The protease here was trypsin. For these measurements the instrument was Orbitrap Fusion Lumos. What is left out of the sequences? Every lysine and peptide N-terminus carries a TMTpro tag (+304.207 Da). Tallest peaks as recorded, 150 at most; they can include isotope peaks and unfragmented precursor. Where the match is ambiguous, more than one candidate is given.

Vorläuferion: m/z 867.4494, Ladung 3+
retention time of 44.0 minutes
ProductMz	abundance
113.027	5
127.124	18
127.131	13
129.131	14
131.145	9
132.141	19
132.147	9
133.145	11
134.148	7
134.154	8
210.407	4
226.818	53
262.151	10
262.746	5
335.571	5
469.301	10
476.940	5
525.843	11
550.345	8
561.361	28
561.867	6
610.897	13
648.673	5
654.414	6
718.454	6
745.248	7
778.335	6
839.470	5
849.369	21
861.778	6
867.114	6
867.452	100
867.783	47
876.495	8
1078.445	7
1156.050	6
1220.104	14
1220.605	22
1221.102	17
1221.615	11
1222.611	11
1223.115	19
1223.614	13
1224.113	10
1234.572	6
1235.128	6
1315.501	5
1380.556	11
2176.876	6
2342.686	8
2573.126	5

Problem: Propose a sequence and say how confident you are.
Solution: AKELAVSQSNDASGNEESR, 0.99

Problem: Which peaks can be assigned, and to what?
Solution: 867.452 precursor³⁺ | 867.783 precursor³⁺ 13C | 561.361 b5²⁺ | 849.369 y8 | 132.141 reporter | 127.124 reporter | 129.131 reporter | 610.897 b6²⁺ | 127.131 reporter | 133.145 reporter | 1380.556 y13 | 525.843 b4²⁺ | 469.301 b3²⁺ | 262.151 y2 | 132.147 reporter | 131.145 reporter | 876.495 b11²⁺ | 134.154 reporter | 1078.445 y10 | 134.148 reporter | 778.335 y7 | 654.414 b7²⁺ | 861.778 precursor-NH3³⁺ | 561.867 b5²⁺ 13C

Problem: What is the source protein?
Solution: FgL, flagellar protein (flgL, Q6MQD2), residues 90 to 108.

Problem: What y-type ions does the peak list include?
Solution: y2, y7, y8, y10 and y13.

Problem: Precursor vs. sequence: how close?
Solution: Taking 867.4518 as the calculated m/z, the error equals -2.7 ppm.

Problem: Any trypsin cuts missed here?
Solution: After K2; 1 in total.